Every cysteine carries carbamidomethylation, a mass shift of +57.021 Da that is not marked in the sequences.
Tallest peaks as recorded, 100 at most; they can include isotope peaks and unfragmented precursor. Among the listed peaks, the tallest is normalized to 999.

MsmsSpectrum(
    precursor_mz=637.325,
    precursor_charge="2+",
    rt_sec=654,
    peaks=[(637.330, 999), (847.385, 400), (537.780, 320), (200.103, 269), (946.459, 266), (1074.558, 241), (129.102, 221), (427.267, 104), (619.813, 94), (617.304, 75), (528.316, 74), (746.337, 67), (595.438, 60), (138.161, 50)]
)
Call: AQKVTEGQQER [firm]
Mods: none
Intensity explained: 87%
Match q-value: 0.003
Protein match: Transcription intermediary factor 1-beta (TRIM28, Q13263)
Organism: Homo sapiens
Fragment annotation:
ion	m/z
y5	617.304
y6	746.337
y7	847.385
y8	946.459
y9	1074.558
y9^2+	537.780
b2	200.103
b4	427.267
b5	528.316
prec^2+	637.330

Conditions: Sample organism: Homo sapiens. Sample details: strain: HEK293T; material: cells; genotype: FLAG-KAP1 overexpression. Enzymatic digestion was performed using trypsin. Instrument: Q Exactive; fragmentation: HCD.